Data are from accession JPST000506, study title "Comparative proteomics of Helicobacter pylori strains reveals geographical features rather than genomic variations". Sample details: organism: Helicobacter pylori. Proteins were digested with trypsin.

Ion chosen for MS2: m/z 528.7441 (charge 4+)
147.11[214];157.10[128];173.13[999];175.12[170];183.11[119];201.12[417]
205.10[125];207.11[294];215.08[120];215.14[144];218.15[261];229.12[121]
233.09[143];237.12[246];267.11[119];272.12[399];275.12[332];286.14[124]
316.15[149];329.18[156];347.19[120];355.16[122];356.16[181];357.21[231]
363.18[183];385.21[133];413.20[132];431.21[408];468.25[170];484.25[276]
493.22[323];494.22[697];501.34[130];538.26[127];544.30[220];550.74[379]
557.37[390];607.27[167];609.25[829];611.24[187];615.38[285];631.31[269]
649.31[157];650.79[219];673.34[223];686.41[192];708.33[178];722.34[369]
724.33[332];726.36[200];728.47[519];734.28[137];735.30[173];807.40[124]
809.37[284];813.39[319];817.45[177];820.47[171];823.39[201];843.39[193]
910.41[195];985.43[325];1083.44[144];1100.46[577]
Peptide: VGDIYTYSIDGDSNQHEAK [99%]
Modifications: none
Theoretical neutral mass: 2110.9443 Da
Matched intensity: 38%
Bond coverage: 14 of 18
Order not shown by the fragments: V1-G2, Y5-T6, G11-D12, N14-Q15
Peaks accounted for:
ion	m/z
y1	147.11
b2	157.10
y2-NH3	201.12
y2	218.15
b3	272.12
internal GDI	286.14
internal SID	316.15
y3-H2O	329.18
y3	347.19
y6-NH3 2+	355.16
a4	357.21
b4	385.21
y4	484.25
y9 2+	493.22
y10 2+	550.74
y11 2+	607.27
b6-H2O	631.31
b6	649.31
y12 2+	650.79
y6-H2O	708.33
y6	726.36
y7	813.39
y8-H2O	910.41
y9	985.43
y10-NH3	1083.44
y10	1100.46